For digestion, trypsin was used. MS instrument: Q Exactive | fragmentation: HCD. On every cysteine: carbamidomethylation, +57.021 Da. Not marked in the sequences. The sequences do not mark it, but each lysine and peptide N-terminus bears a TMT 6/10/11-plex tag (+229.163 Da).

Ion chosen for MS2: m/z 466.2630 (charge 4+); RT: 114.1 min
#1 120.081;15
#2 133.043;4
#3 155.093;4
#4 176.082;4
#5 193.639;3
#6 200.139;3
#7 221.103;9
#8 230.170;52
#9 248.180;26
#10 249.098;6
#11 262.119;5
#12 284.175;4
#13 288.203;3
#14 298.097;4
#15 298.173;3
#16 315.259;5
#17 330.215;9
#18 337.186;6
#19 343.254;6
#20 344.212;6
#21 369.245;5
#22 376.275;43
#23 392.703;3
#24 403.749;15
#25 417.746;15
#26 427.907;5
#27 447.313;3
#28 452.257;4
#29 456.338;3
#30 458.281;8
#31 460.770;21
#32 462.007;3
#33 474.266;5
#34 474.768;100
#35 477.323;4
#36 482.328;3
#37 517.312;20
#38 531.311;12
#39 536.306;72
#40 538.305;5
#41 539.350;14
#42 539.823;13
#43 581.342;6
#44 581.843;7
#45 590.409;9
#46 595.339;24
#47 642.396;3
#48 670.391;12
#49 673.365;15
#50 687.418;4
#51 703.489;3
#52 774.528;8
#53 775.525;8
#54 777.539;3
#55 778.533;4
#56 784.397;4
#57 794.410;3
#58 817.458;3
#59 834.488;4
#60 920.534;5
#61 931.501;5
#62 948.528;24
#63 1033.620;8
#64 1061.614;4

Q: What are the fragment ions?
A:
- y1 +K, 376.275
- y2 +C, 536.306
- y3 +H, 673.365
- y3^2+, 337.186
- b1^2+ +R, 193.639
- b4 +LGM, 687.418
- b4^2+, 344.212
- b5 +F, 834.488
- b5^2+, 417.746
- b6 +N, 948.528
- b6^2+, 474.768
- b7 +I, 1061.614
- b7^2+, 531.311
- b8^2+ +Q, 595.339
- y4-17, 784.397
- y4-17^2+, 392.703
- b2-17, 482.328
- b3-17, 539.350
- b4-17, 670.391
- b5-17, 817.458
- b6-17, 931.501
- a6, 920.534
- a7, 1033.620
- prec-17^4+, 462.007
- int(FN), 262.119
- int(HC), 298.097
- imm F, 120.081
- imm C(cam), 133.043
- cleaved tag, 230.170

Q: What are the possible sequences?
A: RLGMFNIQHCK [very high, 99%]

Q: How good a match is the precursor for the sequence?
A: theoretical_mz=466.2628; error=+0.4 ppm.

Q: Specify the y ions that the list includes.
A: y1, y2 and y3.